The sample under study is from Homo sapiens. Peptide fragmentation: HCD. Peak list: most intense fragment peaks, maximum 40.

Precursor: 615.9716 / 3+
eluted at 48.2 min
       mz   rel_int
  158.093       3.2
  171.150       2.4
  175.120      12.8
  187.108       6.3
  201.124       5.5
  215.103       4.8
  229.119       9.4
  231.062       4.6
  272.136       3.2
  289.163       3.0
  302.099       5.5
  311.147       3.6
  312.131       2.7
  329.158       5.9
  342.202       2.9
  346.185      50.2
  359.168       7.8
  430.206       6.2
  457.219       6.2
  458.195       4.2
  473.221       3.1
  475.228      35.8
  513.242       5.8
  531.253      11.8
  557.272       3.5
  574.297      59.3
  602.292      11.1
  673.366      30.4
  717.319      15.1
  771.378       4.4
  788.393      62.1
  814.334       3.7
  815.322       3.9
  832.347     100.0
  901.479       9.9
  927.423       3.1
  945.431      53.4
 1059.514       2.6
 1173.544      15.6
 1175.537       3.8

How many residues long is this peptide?
It contains 17 residues.

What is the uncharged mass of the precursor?
Neutral mass = 3 × (m/z − 1.00728) = 1844.893 Da.

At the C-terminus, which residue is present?
Arginine, R.

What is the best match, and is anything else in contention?
RSDATADDLIDVVEGNR
Assignment confidence: 0.99
Other candidates: none found

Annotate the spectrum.
  832.347 b8+
  788.393 y7+
  574.297 y5+
  945.431 b9+
  346.185 y3+
  475.228 y4+
  673.366 y6+
  1173.544 b11+
  717.319 b7+
  175.120 y1+
  531.253 b5+
  602.292 b6+
  901.479 y8+
  229.119 int(DL)
  359.168 b3+
  187.108 int(DV-CO)
  430.206 b4+
  457.219 y4-H2O+
  329.158 y3-NH3+
  513.242 b5-H2O+
  201.124 int(DL-CO)
  302.099 int(ADD)
  215.103 int(DV)
  231.062 int(DD)
  815.322 b8-NH3+
  814.334 b8-H2O+
  557.272 y5-NH3+
  272.136 y2-NH3+
  158.093 y1-NH3+
  473.221 b9++
  927.423 b9-H2O+
  289.163 y2+
  342.202 int(DLI)

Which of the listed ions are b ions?
b3, b4, b5, b6, b7, b8, b9 and b11.

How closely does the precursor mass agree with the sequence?
The computed m/z is 615.9694; the error is therefore +3.5 ppm.

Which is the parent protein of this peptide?
Developmentally-regulated GTP-binding protein 1 (DRG1, Q9Y295), residues 222 to 238.

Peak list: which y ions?
y1, y2, y3, y4, y5, y6, y7 and y8.